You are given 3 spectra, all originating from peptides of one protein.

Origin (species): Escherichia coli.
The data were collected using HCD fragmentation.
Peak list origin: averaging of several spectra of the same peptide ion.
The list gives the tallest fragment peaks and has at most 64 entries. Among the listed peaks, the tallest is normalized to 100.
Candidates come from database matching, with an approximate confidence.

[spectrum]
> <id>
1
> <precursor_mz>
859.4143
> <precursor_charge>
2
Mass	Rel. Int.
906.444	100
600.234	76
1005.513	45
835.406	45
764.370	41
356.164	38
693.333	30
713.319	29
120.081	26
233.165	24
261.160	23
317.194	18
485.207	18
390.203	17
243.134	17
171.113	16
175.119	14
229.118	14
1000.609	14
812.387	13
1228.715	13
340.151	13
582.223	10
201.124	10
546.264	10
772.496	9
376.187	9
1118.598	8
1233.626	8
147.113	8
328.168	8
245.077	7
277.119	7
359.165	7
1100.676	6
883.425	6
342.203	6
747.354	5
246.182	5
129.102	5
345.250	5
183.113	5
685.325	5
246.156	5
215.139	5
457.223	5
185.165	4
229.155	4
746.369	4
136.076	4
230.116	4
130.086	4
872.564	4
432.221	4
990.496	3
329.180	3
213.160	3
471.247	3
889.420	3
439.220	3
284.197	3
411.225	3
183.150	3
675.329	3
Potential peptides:
1. E(pyro)MLEDLVAAAFNDAAR (99%)
Fragment annotation:
* 120.081 = Imm-F
* 171.113 = internal-VA
* 175.119 = y1
* 185.165 = internal-LV-CO
* 201.124 = internal-DL-CO
* 213.160 = internal-LV
* 215.139 = internal-LE-CO
* 229.118 = internal-DL
* 243.134 = internal-LE
* 245.077 = internal-ED
* 246.156 = y2
* 284.197 = internal-LVA
* 317.194 = y3
* 328.168 = a3
* 356.164 = b3
* 432.221 = y4
* 457.223 = internal-EDLV
* 471.247 = internal-LEDL
* 485.207 = b4
* 546.264 = y5
* 582.223 = b5-H2O
* 600.234 = b5
* 675.329 = y6-H2O
* 685.325 = a6
* 693.333 = y6
* 713.319 = b6
* 764.370 = y7
* 812.387 = b7
* 835.406 = y8
* 883.425 = b8
* 889.420 = y9-NH3
* 906.444 = y9
* 1005.513 = y10
* 1118.598 = y11
* 1233.626 = y12

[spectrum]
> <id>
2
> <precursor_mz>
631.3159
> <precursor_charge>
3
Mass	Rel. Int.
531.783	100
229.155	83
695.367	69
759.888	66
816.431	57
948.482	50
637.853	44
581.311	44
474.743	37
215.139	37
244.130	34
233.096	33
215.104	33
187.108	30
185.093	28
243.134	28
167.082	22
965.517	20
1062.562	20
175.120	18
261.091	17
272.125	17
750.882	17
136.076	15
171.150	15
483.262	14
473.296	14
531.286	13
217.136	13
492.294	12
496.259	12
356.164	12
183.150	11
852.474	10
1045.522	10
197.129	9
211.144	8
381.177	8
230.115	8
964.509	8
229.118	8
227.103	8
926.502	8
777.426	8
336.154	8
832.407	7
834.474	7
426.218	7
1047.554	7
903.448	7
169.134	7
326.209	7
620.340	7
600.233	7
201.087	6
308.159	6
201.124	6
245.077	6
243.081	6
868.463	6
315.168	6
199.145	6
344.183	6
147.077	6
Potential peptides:
1. EMLEDLVAAAFNDAARR (99%)
Fragment annotation:
* 175.120 = y1
* 201.124 = internal-DL-CO
* 215.139 = internal-LE-CO
* 229.118 = internal-DL
* 233.096 = a2
* 243.081 = b2-H2O
* 243.134 = internal-LE
* 245.077 = internal-ED
* 261.091 = b2
* 356.164 = b3-H2O
* 473.296 = y4
* 496.259 = y9++
* 581.311 = y11++
* 600.233 = b5-H2O
* 637.853 = y12++
* 695.367 = y13++
* 750.882 = y14-H2O++
* 759.888 = y14++
* 816.431 = y15++
* 832.407 = y7-NH3
* 903.448 = y8-NH3
* 1045.522 = y10-NH3

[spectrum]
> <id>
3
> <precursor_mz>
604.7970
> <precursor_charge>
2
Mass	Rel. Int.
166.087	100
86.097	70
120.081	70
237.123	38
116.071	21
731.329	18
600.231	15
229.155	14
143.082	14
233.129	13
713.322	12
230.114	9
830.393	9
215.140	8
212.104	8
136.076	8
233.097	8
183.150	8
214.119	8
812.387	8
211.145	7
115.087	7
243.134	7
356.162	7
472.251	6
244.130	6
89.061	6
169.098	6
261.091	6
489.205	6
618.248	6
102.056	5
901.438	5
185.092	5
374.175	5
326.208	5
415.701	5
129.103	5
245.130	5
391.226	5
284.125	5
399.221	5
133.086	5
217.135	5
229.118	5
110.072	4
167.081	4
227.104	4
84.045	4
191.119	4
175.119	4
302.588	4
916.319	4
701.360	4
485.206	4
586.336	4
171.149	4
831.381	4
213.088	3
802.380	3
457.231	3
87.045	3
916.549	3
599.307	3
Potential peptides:
1. EMLEDLVAAAF (99%)
Fragment annotation:
* 84.045 = Imm-E-H2O
* 86.097 = Imm-L/I
* 102.056 = a1
* 115.087 = internal-AA-CO
* 120.081 = Imm-F
* 143.082 = internal-AA
* 166.087 = y1
* 214.119 = internal-AAA
* 215.140 = internal-LE-CO
* 217.135 = internal-ML-CO
* 229.118 = internal-DL
* 233.097 = a2
* 237.123 = y2
* 243.134 = internal-LE
* 245.130 = internal-ML
* 261.091 = b2
* 356.162 = b3-H2O
* 374.175 = b3
* 399.221 = internal-DLVA
* 457.231 = internal-EDLV
* 485.206 = b4-H2O
* 489.205 = internal-MLED
* 600.231 = b5-H2O
* 618.248 = b5
* 713.322 = b6-H2O
* 731.329 = b6
* 812.387 = b7-H2O
* 830.393 = b7
* 901.438 = b8

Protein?
Nucleoid-associated protein YbaB (ybaB, P0A8B5).

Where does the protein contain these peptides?
EMLEDLVAAAF (67-77), EMLEDLVAAAFNDAAR (67-82), EMLEDLVAAAFNDAARR (67-83).

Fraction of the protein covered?
covered=17; length=109 residues; coverage=16%